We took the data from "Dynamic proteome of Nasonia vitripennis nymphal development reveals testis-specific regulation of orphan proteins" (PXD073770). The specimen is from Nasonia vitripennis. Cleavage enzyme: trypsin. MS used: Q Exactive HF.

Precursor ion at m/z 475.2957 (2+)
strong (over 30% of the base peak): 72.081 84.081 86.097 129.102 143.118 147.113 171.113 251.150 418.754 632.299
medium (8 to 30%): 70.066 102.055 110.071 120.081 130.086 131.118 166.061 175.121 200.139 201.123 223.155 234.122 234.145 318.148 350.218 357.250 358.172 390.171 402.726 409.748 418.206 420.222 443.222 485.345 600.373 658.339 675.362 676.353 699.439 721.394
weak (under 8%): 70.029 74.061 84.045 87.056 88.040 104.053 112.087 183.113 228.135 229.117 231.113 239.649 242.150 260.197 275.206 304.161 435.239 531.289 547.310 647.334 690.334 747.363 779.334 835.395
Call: LHVDKPIK
Match probability: 0.99
Modified residues: none; Calculated monoisotopic mass: 948.5757 Da; Mass error: +1.3 ppm; Bond coverage: 7 of 7; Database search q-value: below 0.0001; Protein: F-box-like/WD repeat-containing protein TBL1XR1 (100113703, A0A7M7GEI2); Residues: 331-338; Species: Nasonia vitripennis; Measured neutral mass: 948.577 Da; Order taken from the database: none
Fragment matches: 147.11: y1 | 260.20: y2 | 357.25: y3 | 485.35: y4 | 600.37: y5 | 699.44: y6 | 418.75: y7²⁺ | 251.15: b2 | 350.22: b3 | 129.10: y1-H2O | 130.09: y1-NH3 | 409.75: y7-H2O²⁺ | 223.16: a2 | 70.07: imm(P) | 72.08: imm(V) | 84.08: imm(K-NH3) | 86.10: imm(L/I) | 88.04: imm(D) | 110.07: imm(H)